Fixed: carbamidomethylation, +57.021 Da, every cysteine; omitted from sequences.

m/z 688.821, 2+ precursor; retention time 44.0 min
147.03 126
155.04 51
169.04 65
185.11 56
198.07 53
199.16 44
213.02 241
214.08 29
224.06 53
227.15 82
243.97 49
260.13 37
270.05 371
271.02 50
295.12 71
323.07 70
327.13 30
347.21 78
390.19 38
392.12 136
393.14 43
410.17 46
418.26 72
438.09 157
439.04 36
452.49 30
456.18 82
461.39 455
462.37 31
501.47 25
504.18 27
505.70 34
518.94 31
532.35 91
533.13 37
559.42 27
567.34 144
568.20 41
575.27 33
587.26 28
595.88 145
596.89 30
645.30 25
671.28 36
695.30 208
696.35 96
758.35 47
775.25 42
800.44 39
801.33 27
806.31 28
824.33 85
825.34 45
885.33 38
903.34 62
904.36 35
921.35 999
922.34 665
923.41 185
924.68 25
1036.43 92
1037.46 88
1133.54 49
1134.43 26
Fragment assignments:
147.03 → y1+
260.13 → y2+
347.21 → y3+
418.26 → y4+
532.35 → y5+
695.30 → y6+
824.33 → y7+
921.35 → y8+
461.39 → y8++
1036.43 → y9+
1133.54 → y10+
567.34 → y10++
595.88 → y11++
243.97 → b3+
456.18 → b5+
806.31 → y7-H2O+
903.34 → y8-H2O+
169.04 → b2-H2O+
323.07 → b4-H2O+
438.09 → b5-H2O+
439.04 → b5-H2O+ isotope
696.35 → y6+ isotope
825.34 → y7+ isotope
922.34 → y8+ isotope
1134.43 → y10+ isotope
Interpretation: EGGPDPEYNASLK
Estimated probability: 99%
PTMs: none
Chemical formula: C59H89N15O23
Theoretical neutral mass: 1375.6256 Da
Share of listed intensity explained: 63%
Cleavages seen: 11 of 12
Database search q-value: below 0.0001
From protein: Probable transcriptional regulatory protein HMPREF0389_00396 (HMPREF0389_00396, D6GS40)
Organism: Filifactor alocis
Precursor neutral mass: 1375.627 Da
Stretches of unproven order: E1-G2

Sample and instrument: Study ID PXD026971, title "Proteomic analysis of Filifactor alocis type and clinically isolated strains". The biological source of the sample is Filifactor alocis. Recorded for this sample: material: cells; medium: fastidious anaerobe agar; time: 3 days; extract: tryptic digest (PreOmics iST). Protein digestion was performed with trypsin. MS instrument: Orbitrap Fusion | fragmentation: HCD. Low-resolution MS/MS; allow 0.5 m/z on fragment masses.